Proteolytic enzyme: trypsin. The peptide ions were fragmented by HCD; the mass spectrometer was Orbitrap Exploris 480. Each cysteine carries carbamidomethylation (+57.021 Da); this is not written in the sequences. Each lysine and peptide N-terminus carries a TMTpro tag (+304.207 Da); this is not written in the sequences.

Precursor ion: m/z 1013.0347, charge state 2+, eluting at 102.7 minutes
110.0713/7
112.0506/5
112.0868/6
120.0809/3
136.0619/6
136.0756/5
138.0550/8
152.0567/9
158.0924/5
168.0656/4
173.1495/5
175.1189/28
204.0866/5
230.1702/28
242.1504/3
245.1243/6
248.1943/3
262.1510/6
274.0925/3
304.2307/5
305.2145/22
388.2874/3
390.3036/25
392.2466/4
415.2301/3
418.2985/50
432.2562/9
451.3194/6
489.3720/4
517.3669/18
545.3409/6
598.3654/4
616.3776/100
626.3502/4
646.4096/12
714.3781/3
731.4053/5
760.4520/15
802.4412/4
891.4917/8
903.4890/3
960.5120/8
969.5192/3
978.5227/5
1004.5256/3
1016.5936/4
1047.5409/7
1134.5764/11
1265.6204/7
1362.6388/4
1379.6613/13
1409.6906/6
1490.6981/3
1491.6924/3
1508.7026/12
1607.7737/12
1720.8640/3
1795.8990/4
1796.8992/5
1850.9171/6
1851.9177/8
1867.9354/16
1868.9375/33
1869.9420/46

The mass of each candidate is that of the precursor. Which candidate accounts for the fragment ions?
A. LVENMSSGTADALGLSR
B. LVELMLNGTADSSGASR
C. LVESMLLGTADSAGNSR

Answer A: LVENMSSGTADALGLSR. Ion types: b and y; matched: 22 for A, 9 for B and 9 for C.

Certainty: 99%
Peak assignments:
y1 175.1189
y2 262.1510
y4 432.2562
y5 545.3409
y6 616.3776
y7 731.4053
y8 802.4412
y9 903.4890
y10 960.5120
y11 1047.5409
y12 1134.5764
y13 1265.6204
y14 1379.6613
y15 1508.7026
y16 1607.7737
b1 418.2985
b2 517.3669
b3 646.4096
b4 760.4520
b5 891.4917
b6 978.5227
b11 1409.6906
y1-NH3 158.0924
y2-NH3 245.1243
y4-NH3 415.2301
y6-H2O 598.3654
y7-NH3 714.3781
y14-NH3 1362.6388
y15-H2O 1490.6981
a1 390.3036
a2 489.3720
p-NH3 2+ 1004.5256
int(ALG) 242.1504
imm R-NH3 112.0868
tag ion 305.2145
y15-H2O isotope 1491.6924